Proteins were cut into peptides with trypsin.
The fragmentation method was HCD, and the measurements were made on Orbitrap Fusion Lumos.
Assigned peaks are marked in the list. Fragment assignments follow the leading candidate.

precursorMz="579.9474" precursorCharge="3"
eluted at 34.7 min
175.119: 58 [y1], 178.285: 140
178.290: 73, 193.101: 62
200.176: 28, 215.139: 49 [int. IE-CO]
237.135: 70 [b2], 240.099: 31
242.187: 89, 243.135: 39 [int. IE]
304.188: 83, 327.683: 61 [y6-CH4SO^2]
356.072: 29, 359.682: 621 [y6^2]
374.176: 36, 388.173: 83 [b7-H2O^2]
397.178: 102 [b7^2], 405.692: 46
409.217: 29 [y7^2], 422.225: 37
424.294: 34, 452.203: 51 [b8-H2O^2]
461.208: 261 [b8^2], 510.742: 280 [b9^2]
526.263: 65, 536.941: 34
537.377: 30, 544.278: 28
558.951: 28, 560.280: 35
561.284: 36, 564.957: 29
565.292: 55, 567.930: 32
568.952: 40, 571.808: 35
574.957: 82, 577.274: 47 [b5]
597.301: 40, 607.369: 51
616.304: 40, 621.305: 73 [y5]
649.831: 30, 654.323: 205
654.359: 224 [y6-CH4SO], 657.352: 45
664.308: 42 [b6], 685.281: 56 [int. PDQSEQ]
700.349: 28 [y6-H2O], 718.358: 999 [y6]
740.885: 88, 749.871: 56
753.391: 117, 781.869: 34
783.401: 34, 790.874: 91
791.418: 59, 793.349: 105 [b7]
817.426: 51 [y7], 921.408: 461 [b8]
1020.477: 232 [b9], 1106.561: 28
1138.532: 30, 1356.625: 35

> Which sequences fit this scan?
{"VHPDQSEQVPGM(ox)IER": 0.98}